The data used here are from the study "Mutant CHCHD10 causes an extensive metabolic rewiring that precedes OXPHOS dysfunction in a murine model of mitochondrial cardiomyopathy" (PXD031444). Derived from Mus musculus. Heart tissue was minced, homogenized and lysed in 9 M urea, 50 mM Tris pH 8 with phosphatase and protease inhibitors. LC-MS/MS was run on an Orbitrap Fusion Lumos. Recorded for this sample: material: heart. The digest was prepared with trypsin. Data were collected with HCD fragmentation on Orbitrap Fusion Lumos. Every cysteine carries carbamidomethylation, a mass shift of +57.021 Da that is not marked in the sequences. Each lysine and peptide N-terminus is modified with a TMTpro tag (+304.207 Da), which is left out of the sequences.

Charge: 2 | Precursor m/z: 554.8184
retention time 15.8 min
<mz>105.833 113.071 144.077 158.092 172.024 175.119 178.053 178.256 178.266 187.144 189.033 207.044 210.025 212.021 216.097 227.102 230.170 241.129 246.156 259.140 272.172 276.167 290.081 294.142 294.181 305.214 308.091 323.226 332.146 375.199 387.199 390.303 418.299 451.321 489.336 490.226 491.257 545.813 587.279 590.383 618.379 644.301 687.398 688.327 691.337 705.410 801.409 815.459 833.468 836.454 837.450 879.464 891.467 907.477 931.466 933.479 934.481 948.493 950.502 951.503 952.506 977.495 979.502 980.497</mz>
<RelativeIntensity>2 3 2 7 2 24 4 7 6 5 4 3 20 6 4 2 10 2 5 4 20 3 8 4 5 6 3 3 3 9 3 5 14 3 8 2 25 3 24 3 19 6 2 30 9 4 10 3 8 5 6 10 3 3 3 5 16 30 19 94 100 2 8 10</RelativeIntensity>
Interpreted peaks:
m/z 175.119: y1
m/z 276.167: y2
m/z 491.257: y4
m/z 691.337: y6
m/z 418.299: b1
m/z 489.336: b2
m/z 618.379: b3
m/z 705.410: b4
m/z 833.468: b5
m/z 158.092: y1-NH3
m/z 259.140: y2-NH3
m/z 387.199: y3-NH3
m/z 687.398: b4-H2O
m/z 815.459: b5-H2O
m/z 390.303: a1
m/z 590.383: a3
m/z 545.813: prec-H2O++
m/z 305.214: tag ion
Candidates, best first: {"LAESQTR": 0.99}
Monoisotopic mass: 1107.6209 Da
Error: +1.2 ppm
Backbone bonds with an ion: 6 of 6
Species: Mus musculus
Order not shown by the fragments: none